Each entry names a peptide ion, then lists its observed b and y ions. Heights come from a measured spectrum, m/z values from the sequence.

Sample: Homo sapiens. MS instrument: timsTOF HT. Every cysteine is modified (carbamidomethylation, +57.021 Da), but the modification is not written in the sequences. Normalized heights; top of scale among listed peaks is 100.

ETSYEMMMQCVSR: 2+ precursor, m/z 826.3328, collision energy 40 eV
262.151 82 y2
318.130 100 b3
481.193 65 b4
649.309 51 y5
741.276 39 b6
780.349 51 y6
911.390 54 y7
1042.430 16 y8
1171.473 38 y9
1334.536 73 y10

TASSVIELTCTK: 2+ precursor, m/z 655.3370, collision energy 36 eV
408.191 95 y3
446.225 36 b5
509.239 40 y4
622.323 100 y5
688.351 37 b7
751.365 56 y6
864.450 46 y7
963.518 38 y8
1050.550 63 y9
1137.582 47 y10
1208.619 27 y11

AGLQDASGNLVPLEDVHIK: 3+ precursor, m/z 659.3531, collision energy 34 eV
397.256 28 y3
475.769 100 y8²⁺
496.324 31 y4
740.394 49 y6
814.369 50 b9
853.478 76 y7
927.453 54 b10
950.531 61 y8
1026.521 29 b11
1333.747 29 y12

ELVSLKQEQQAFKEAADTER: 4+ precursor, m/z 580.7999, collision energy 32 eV
243.134 93 b2
405.209 56 y3
569.280 31 y10²⁺
591.273 54 y5
633.310 100 y11²⁺
662.310 50 y6
697.339 85 y12²⁺
761.860 40 y13²⁺
791.353 46 y7
825.890 89 y14²⁺
889.937 50 y15²⁺
919.448 95 y8
927.515 38 b8
1066.516 38 y9
1393.671 32 y12

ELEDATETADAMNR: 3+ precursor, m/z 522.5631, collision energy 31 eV
420.202 78 y3
491.239 56 y4
558.241 71 b5
606.266 100 y5
659.288 40 b6
677.304 57 y6
778.351 32 y7
907.394 44 y8